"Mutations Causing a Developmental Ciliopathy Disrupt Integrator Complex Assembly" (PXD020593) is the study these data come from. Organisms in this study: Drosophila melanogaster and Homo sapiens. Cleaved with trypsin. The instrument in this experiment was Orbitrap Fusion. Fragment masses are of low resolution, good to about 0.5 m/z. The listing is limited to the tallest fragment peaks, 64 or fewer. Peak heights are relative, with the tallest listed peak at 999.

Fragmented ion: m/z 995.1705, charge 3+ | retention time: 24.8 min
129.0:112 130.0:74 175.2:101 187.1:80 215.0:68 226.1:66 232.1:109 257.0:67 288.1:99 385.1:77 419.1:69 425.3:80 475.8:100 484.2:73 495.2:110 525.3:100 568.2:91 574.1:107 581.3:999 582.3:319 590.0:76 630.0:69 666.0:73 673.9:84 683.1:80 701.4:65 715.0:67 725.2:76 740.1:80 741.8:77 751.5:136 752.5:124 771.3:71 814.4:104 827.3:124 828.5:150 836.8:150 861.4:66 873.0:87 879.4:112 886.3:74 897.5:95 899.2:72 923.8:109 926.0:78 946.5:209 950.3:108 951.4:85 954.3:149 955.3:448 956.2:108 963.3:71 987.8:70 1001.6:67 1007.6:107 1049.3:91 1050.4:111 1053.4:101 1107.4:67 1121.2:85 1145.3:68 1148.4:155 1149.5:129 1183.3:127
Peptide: RFDGMSQQVVAGGMQQQQQQGLPPVIR, probability 99%
PTMs: none | Chemical formula: C126H207N41O39S2 | Theoretical neutral mass: 2982.4916 Da | Precursor mass error: -0.7 ppm | From protein: histone acetyltransferase (nej, M9MS40) | Residues: 731-757 | Protein's organism: Drosophila melanogaster | Residues whose order the peaks leave open: R1-D3, G4-Q8, A11-Q17, G21-L22, P24-V25
Marked peaks: 175.2 -> y1, 288.1 -> y2, 484.2 -> y4, 581.3 -> y5, 751.5 -> y7, 879.4 -> y8, 1007.6 -> y9, 568.2 -> y10^2+, 419.1 -> b3, 950.3 -> b8, 475.8 -> b8^2+, 1049.3 -> b9, 525.3 -> b9^2+, 1148.4 -> b10, 1053.4 -> b19^2+, 129.0 -> a1, 582.3 -> y5 isotope, 1149.5 -> b10 isotope